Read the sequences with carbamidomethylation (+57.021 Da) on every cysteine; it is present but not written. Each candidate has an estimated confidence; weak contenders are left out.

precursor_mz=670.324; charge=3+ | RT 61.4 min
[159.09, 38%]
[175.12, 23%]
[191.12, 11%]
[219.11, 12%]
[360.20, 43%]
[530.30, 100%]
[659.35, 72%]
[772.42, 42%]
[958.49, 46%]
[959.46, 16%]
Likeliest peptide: FAFNAGQEWGELEGIANR
Chance of being right: 90%
PTMs: none
Theoretical neutral mass: 2007.9439 Da
Matched intensity: 96%
From protein: Glycine--tRNA ligase (glyQS, A0A9R0P2W5)
Location: 273-290
Taxon: Amycolatopsis mediterranei
Order not fixed by the main ion series: F1-A2, F3-W9, G10-E11, G14-I15, A16-N17
Annotation:
530.30,y(5)
659.35,y(6)
958.49,y(9)
360.20,y(3)
772.42,y(7)
159.09,immonium W
175.12,y(1)
219.11,b(2)
191.12,a(2)

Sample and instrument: Sample from Amycolatopsis mediterranei S699. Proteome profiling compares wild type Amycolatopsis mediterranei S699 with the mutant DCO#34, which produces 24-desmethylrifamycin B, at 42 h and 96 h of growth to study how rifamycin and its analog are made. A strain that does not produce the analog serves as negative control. Protein cleavage by trypsin. Spectra from Q Exactive.